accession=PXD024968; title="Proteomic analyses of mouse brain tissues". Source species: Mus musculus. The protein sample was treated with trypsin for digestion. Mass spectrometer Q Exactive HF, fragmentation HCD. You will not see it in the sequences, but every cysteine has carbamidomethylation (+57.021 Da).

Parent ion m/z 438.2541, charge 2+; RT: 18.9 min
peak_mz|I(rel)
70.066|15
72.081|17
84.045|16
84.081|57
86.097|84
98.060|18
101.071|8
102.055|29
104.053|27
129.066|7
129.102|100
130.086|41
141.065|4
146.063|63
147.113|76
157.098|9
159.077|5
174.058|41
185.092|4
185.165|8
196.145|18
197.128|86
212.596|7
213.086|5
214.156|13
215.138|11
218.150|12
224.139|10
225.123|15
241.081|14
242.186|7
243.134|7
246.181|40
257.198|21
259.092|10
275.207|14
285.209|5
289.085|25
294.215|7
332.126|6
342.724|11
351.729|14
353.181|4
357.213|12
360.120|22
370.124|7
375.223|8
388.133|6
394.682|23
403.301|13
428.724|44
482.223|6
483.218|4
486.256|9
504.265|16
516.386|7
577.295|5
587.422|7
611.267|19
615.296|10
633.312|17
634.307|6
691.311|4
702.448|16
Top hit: (ac)-MDAIKKK
P(correct): 99%
Explained intensity: 52%
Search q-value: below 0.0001
Neutral mass: 874.494 Da
Labelled peaks:
* 84.081 = K-NH3 immonium
* 86.097 = L/I immonium
* 104.053 = M immonium
* 129.102 = y1-H2O
* 130.086 = y1-NH3
* 146.063 = a1
* 147.113 = y1
* 174.058 = b1
* 257.198 = y2-H2O
* 275.207 = y2
* 289.085 = b2
* 294.215 = y5++
* 332.126 = a3
* 342.724 = y6-H2O++
* 351.729 = y6++
* 360.120 = b3
* 403.301 = y3
* 516.386 = y4
* 587.422 = y5
* 702.448 = y6